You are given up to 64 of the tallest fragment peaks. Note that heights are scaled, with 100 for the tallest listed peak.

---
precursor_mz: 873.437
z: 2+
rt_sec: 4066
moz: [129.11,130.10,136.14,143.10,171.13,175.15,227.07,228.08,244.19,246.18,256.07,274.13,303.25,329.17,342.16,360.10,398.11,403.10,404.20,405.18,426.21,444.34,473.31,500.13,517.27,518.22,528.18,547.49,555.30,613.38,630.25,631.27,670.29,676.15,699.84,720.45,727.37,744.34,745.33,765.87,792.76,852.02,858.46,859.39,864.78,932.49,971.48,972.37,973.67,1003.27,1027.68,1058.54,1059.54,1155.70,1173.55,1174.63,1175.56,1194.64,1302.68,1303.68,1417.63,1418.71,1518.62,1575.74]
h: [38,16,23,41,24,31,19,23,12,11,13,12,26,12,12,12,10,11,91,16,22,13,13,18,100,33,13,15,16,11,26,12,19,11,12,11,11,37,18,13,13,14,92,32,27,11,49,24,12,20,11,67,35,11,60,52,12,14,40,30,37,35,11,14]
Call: GLGTDEDSLNNILTQR
Conf.: almost certain, 99%
Modifications: none; Chemical formula: C71H120N22O29; Monoisotopic mass: 1744.8592 Da; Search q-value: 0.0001; Observed mass: 1744.859 Da; Residues the ladder does not order: G1-L2
Annotation:
175.15,y1
303.25,y2
404.20,y3
517.27,y4
630.25,y5
744.34,y6
858.46,y7
971.48,y8
1058.54,y9
1173.55,y10
1302.68,y11
1417.63,y12
1518.62,y13
1575.74,y14
171.13,b2
228.08,b3
329.17,b4
613.38,y5-NH3
727.37,y6-NH3
426.21,b5-H2O
555.30,b6-H2O
670.29,b7-H2O
143.10,a2
405.18,y3 iso1
518.22,y4 iso1
631.27,y5 iso1
745.33,y6 iso1
859.39,y7 iso1
972.37,y8 iso1
1059.54,y9 iso1
1174.63,y10 iso1
1303.68,y11 iso1
1418.71,y12 iso1

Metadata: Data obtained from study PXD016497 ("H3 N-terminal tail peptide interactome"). Biological source: Xenopus laevis. Experimental condition: material: egg extract; extract: biotinylated H3.3 N-terminal tail peptide pull-down, streptavidin beads. Enzyme used for proteolysis: trypsin. Acquisition details: instrument Orbitrap Fusion, fragmentation HCD. MS2 resolution: low (0.5 m/z tolerance).